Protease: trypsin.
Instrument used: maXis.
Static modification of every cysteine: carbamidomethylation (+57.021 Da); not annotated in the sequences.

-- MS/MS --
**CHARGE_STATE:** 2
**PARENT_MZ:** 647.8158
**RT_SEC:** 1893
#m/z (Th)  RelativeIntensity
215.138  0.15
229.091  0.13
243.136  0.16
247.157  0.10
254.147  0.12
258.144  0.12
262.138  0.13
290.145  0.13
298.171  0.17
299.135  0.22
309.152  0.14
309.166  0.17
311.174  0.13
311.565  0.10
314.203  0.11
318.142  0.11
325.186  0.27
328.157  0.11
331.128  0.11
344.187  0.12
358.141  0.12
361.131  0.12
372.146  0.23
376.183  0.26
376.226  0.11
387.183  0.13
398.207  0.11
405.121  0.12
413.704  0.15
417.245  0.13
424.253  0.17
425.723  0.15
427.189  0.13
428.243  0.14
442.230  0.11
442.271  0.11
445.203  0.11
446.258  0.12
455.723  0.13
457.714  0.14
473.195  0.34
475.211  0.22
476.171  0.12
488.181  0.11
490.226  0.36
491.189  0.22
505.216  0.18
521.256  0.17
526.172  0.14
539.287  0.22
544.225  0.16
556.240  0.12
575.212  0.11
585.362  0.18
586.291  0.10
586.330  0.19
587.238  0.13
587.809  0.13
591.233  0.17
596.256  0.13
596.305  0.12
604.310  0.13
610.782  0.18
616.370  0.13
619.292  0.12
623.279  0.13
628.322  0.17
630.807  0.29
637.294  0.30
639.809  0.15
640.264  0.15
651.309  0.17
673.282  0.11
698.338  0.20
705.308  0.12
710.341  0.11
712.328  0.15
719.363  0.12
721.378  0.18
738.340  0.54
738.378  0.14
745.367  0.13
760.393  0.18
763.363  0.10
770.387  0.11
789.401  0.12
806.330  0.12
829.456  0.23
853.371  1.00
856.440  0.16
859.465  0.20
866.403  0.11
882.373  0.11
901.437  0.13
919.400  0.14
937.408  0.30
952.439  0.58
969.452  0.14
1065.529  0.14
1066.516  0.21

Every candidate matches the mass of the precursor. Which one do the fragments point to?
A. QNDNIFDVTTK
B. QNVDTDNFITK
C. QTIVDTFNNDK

QTIVDTFNNDK, candidate C. Counting the matched b and y ions gives 1 for A, 1 for B and 10 for C.

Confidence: almost certain, 99%
Fragment matches: 853.371 y7 | 952.439 y8 | 738.340 y6 | 490.226 y4 | 473.195 y4-NH3 | 637.294 y5 | 325.186 b3-H2O | 376.183 y3 | 491.189 int(FNND) | 539.287 b5-H2O | 424.253 b4-H2O | 1065.529 y9 | 427.189 y7++ | 901.437 b8-H2O | 262.138 y2 | 442.271 b4